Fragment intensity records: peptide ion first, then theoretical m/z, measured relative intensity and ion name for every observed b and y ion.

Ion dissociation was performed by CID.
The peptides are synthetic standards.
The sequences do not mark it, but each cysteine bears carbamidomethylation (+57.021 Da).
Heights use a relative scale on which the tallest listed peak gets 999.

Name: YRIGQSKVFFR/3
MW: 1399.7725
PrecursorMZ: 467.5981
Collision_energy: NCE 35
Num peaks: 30
175.119 117 y1
217.132 7 b3++
235.132 4 y3++
245.642 5 b4++
284.666 56 y4++
309.672 21 b5++
320.172 115 b2
322.187 160 y2
348.713 68 y5++
353.188 10 b6++
392.229 74 y6++
417.235 72 b7++
433.256 32 b3
456.259 103 y7++
466.769 1 b8++
469.256 9 y3
484.769 26 y8++
490.277 61 b4
540.303 25 b9++
541.311 105 y9++
568.324 999 y4
613.838 36 b10++
618.336 298 b5
619.362 84 y10++
696.419 61 y5
705.368 277 b6
783.451 40 y6
833.463 149 b7
932.531 1 b8
968.531 1 y8

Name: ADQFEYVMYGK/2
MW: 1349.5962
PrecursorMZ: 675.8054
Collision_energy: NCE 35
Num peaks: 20
204.134 99 y2
299.157 8 y5++
315.130 118 b3
367.198 370 y3
445.210 78 y7++
462.198 185 b4
498.238 623 y4
582.773 999 y9++
591.241 339 b5
597.307 372 y5
640.287 101 y10++
754.304 197 b6
760.370 599 y6
853.373 388 b7
889.412 553 y7
984.413 404 b8
1036.481 600 y8
1147.476 374 b9
1164.539 67 y9
1204.498 77 b10

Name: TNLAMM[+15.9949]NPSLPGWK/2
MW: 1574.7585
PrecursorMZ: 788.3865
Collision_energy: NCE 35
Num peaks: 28
329.182 35 b3
333.192 21 y2
390.214 22 y3
400.219 36 b4
487.266 999 y4
523.260 2 y9++
531.260 24 b5
588.781 20 y10++
600.350 50 y5
624.299 17 y11++
678.295 35 b6
680.841 130 y12++
687.382 52 y6
737.863 10 y13++
784.435 1 y7
792.338 6 b7
889.391 14 b8
898.478 111 y8
976.423 22 b9
1045.514 115 y9
1089.507 484 b10
1176.554 109 y10
1186.559 10 b11
1243.581 10 b12
1247.591 83 y11
1360.675 11 y12
1429.660 40 b13
1474.718 1 y13

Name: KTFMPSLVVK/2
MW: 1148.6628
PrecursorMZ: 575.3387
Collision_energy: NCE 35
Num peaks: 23
230.150 56 b2
246.181 48 y2
273.186 2 y5++
303.159 3 b5++
345.250 23 y3
377.218 21 b3
387.233 8 y7++
403.217 9 b7++
452.752 19 b8++
458.334 15 y4
502.286 30 b9++
508.259 127 b4
511.291 36 y9++
545.366 35 y5
605.312 6 b5
642.419 496 y6
692.344 9 b6
773.459 223 y7
805.428 57 b7
904.496 188 b8
920.527 584 y8
1003.565 329 b9
1021.575 999 y9

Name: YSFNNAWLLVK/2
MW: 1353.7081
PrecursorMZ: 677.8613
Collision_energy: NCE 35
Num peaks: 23
246.181 136 y2
251.103 115 b2
359.265 237 y3
365.237 6 y6++
398.171 16 b3
422.258 17 y7++
472.349 455 y4
479.279 11 y8++
512.214 115 b4
552.814 575 y9++
596.330 214 y10++
626.257 103 b5
658.429 703 y5
697.294 82 b6
729.466 484 y6
843.509 506 y7
883.373 79 b7
957.552 999 y8
996.457 113 b8
1104.620 655 y9
1109.542 179 b9
1191.652 389 y10
1208.610 256 b10

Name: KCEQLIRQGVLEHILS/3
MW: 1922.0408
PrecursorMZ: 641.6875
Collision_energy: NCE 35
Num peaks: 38
219.134 41 y2
235.142 6 y4++
289.133 5 b2
330.163 4 b5++
332.218 15 y3
356.205 16 y6++
405.740 2 y7++
418.175 11 b3
434.250 5 y8++
469.277 49 y4
498.280 11 y9++
528.785 28 b8++
546.234 17 b4
557.295 34 b9++
576.330 49 y10++
598.320 98 y5
606.830 999 b10++
632.872 242 y11++
659.318 12 b5
663.372 44 b11++
689.414 20 y12++
711.404 16 y6
727.893 324 b12++
753.444 12 y13++
772.402 28 b6
796.422 690 b13++
810.472 12 y7
817.965 55 y14++
852.964 331 b14++
867.493 20 y8
928.503 11 b7
995.552 7 y9
1056.562 6 b8
1113.583 2 b9
1151.653 5 y10
1212.652 1 b10
1325.736 2 b11
1454.778 2 b12

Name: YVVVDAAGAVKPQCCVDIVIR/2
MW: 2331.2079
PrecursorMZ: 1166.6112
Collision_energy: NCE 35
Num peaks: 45
362.207 3 b3
387.271 10 y3
461.276 11 b4
500.355 109 y4
537.303 4 b11++
576.303 4 b5
615.382 31 y5
630.315 22 y10++
647.340 16 b6
694.363 19 y11++
714.451 15 y6
718.377 11 b7
775.398 35 b8
779.416 5 y13++
807.926 23 y14++
809.889 6 b15++
843.445 23 y15++
846.436 128 b9
859.424 13 b16++
874.482 35 y7
878.964 180 y16++
916.937 5 b17++
936.477 31 y17++
945.504 68 b10
973.479 26 b18++
986.011 63 y18++
1034.512 48 y8
1035.545 53 y19++
1073.599 17 b11
1085.080 23 y20++
1259.624 999 y10
1298.710 14 b13
1387.719 407 y11
1458.741 6 b14
1486.787 192 y12
1557.824 50 y13
1614.845 174 y14
1618.772 4 b15
1685.883 64 y15
1717.840 14 b16
1756.920 27 y16
1832.867 123 b17
1871.947 28 y17
1945.951 18 b18
1971.015 10 y18

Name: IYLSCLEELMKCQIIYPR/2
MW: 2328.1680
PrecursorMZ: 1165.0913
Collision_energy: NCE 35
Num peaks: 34
390.239 19 b3
435.235 398 y3
477.271 19 b4
548.319 262 y4
637.301 48 b5
661.360 188 y10++
661.403 188 y5
750.385 56 b6
789.462 230 y6
790.402 124 y12++
846.944 62 y13++
879.428 67 b7
891.435 27 b14++
926.960 130 y14++
949.492 999 y7
970.476 331 y15++
1008.471 242 b8
1027.018 419 y16++
1029.509 25 b16++
1077.587 855 y8
1121.555 321 b9
1208.628 851 y9
1252.595 162 b10
1321.712 518 y10
1380.690 29 b11
1450.755 446 y11
1540.721 87 b12
1579.797 314 y12
1668.779 90 b13
1692.881 146 y13
1781.863 86 b14
1852.912 59 y14
1894.948 145 b15
1939.944 49 y15

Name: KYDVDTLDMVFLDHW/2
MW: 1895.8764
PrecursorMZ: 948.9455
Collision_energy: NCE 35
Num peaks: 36
292.166 34 b2
342.156 237 y2
407.193 123 b3
418.213 2 b7++
457.183 142 y3
474.226 3 y7++
506.261 98 b4
541.247 12 b9++
570.267 162 y4
588.281 6 y9++
621.288 365 b5
664.316 16 b11++
696.319 21 y11++
717.336 664 y5
722.336 101 b6
778.371 14 b13++
803.366 14 y13++
816.404 237 y6
835.420 334 b7
846.901 999 b14++
884.898 28 y14++
947.444 3 y7
950.447 25 b8
1062.471 506 y8
1081.487 174 b9
1175.555 246 y9
1180.555 552 b10
1276.603 522 y10
1327.624 196 b11
1391.630 410 y11
1440.708 220 b12
1490.698 186 y12
1555.735 434 b13
1605.725 211 y13
1692.794 14 b14
1768.789 150 y14

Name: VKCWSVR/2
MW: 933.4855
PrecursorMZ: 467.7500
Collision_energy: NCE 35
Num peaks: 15
175.119 31 y1
228.171 122 b2
274.153 12 y4++
274.187 12 y2
331.160 2 b5++
354.168 24 y5++
361.219 64 y3
388.201 94 b3
418.216 297 y6++
547.299 215 y4
574.281 15 b4
661.313 8 b5
707.329 999 y5
760.381 25 b6
835.424 10 y6

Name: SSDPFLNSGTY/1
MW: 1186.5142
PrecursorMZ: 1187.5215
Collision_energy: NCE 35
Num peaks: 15
340.150 3 y3
387.151 3 b4
427.182 23 y4
534.219 37 b5
541.225 132 y5
647.304 446 b6
654.309 188 y6
761.346 572 b7
801.378 21 y7
848.378 419 b8
898.430 999 y8
905.400 240 b9
1006.448 883 b10
1013.457 225 y9
1100.490 3 y10